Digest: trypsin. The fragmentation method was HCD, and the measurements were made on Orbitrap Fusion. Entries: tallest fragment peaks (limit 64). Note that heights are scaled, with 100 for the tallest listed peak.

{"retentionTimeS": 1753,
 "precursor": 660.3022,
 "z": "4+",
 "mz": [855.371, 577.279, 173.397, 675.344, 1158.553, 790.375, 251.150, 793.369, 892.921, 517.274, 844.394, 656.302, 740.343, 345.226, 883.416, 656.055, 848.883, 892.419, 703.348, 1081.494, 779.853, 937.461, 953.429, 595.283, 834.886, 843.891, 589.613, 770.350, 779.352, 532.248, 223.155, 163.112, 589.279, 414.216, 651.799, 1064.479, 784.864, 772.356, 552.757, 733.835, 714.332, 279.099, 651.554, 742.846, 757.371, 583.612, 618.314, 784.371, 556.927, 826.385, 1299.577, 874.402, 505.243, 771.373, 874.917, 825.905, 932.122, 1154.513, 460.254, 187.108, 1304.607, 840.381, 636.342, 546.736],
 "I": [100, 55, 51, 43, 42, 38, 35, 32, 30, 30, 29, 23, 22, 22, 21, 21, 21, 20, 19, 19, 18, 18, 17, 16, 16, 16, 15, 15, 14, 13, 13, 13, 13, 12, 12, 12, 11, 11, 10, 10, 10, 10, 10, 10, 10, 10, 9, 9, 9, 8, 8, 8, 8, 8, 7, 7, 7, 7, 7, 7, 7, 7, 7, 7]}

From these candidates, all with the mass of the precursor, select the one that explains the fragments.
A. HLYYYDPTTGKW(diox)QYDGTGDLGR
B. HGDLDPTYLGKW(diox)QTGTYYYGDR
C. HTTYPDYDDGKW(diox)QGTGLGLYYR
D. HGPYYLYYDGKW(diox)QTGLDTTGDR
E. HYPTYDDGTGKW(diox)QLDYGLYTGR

A fits best.

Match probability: 0.90
Fragment annotation:
- 223.155: a2
- 251.150: b2
- 279.099: internal YD
- 345.226: y3
- 414.216: b3
- 460.254: y4
- 505.243: internal TGKW(diox)
- 517.274: y5
- 532.248: y10-18^2
- 577.279: b4
- 595.283: y16^3
- 656.055: prec-17^4
- 656.302: prec-17^4 13C
- 675.344: y7
- 703.348: internal PTTGKW(diox)
- 714.332: y12^2
- 733.835: y13-18^2
- 740.343: b5
- 742.846: y13^2
- 770.350: b12-18^2
- 772.356: y8-18
- 779.352: b12^2
- 779.853: b12^2 13C
- 784.371: y14-18^2
- 784.864: y14-17^2
- 790.375: y8
- 793.369: y14^2
- 843.891: y15^2
- 844.394: y15^2 13C
- 855.371: b6
- 883.416: y16-18^2
- 892.419: y16^2
- 892.921: y16^2 13C
- 953.429: y9
- 1064.479: y10-17
- 1081.494: y10
- 1154.513: b9
- 1299.577: y11